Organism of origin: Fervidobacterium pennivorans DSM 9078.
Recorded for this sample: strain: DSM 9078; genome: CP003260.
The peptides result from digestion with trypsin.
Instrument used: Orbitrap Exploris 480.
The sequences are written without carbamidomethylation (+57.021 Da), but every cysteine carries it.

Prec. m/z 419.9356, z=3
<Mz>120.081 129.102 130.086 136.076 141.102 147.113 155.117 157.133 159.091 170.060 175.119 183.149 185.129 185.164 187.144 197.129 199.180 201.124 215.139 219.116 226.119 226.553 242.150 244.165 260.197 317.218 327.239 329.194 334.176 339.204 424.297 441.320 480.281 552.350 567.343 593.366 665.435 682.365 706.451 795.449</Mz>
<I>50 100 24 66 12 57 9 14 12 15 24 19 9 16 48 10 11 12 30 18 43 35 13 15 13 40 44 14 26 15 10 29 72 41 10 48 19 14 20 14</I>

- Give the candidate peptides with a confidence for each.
  * KVVPQIIYGLK, probability 99%

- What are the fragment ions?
  129.102 → y_1-H2O
130.086 → y_1-NH3
136.076 → imm. Y
147.113 → y_1
155.117 → b_3-H2O^2
197.129 → internal-VP
226.119 → internal-PQ
242.150 → internal-QI
260.197 → y_2
317.218 → y_3
327.239 → b_3
334.176 → internal-IYG
339.204 → internal-PQI
480.281 → y_4
552.350 → b_5
593.366 → y_5
665.435 → b_6
706.451 → y_6

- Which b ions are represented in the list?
  b3, b5 and b6.

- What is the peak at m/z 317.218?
  That peak, m/z 317.218, is y_3: the last 3 residues (GLK), charge 1+.